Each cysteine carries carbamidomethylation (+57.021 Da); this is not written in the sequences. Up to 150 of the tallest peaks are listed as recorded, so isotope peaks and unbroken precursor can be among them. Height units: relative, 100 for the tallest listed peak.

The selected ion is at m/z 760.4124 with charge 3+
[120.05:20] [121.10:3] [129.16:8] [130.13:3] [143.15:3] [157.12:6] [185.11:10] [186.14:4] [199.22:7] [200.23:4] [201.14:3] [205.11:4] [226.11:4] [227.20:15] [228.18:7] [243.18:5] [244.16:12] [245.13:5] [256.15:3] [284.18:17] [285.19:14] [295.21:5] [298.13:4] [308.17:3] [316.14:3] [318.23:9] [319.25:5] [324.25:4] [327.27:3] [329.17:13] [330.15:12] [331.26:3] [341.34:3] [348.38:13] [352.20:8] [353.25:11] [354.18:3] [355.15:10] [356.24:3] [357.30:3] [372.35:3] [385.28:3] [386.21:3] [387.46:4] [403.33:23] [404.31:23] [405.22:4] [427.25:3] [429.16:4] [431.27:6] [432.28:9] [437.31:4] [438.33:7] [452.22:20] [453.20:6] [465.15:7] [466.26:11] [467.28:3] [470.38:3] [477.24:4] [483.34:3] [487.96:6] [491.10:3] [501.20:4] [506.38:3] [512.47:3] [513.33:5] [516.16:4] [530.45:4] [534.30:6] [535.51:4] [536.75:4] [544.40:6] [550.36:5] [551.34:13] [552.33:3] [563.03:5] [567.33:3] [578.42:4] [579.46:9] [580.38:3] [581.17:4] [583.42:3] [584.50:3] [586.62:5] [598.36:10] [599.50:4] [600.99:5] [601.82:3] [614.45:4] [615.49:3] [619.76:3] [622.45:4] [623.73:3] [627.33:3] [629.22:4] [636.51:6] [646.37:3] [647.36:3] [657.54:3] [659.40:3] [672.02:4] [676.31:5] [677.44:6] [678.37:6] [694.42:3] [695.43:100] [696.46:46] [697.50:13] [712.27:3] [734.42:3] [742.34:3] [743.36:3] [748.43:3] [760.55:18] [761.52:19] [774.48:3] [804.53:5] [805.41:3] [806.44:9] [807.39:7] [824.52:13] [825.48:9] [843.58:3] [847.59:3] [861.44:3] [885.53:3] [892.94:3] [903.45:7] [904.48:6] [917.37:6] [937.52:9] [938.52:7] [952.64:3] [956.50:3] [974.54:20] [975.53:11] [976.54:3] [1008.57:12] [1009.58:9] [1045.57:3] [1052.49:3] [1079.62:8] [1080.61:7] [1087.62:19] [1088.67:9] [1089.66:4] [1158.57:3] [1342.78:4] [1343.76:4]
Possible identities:
1) GLKNVFDEAILAALEPPEQPK, probability 99%
PTMs: none | Chemical formula: C104H167N25O32 | Bonds covered: 13 of 20 | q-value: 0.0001 | Measured neutral mass: 2278.215 Da | Residues the ladder does not order: G1-F6, P17-E18, P20-K21
Peak identities: 695.43 [y6]; 696.46 [y6 13C]; 974.54 [b9]; 120.05 [immonium F]; 452.22 [b8++]; 1087.62 [b10]; 227.20 [y2-NH3]; 824.52 [y7]; 348.38 [y6++]; 1008.57 [y9]; 244.16 [y2]; 975.53 [b9 13C]; 598.36 [y5]; 355.15 [y3-NH3]; 1009.58 [y9 13C]; 1088.67 [b10 13C]; 806.44 [y7-H2O]; 937.52 [y8]; 825.48 [y7 13C]; 129.16 [y1-H2O]; 1079.62 [y10]; 903.45 [b8]; 677.44 [y6-H2O]; 1342.78 [b13]; 1343.76 [b13 13C]; 599.50 [y5 13C]; 774.48 [b7]; 885.53 [b8-H2O]; 483.34 [y4-H2O]; 659.40 [b6]; 356.24 [y3-NH3 13C]; 143.15 [a2]; 956.50 [b9-H2O]; 372.35 [y3]

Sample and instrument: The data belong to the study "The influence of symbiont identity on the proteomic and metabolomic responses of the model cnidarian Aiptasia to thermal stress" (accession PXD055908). Sample origin: Exaiptasia diaphana. Experimental condition: material: host tissue fraction (symbionts removed). The proteins underwent trypsin digestion. MS instrument: Orbitrap Fusion Lumos | fragmentation: HCD. Fragments were measured at unit resolution, so match them within 0.5 m/z.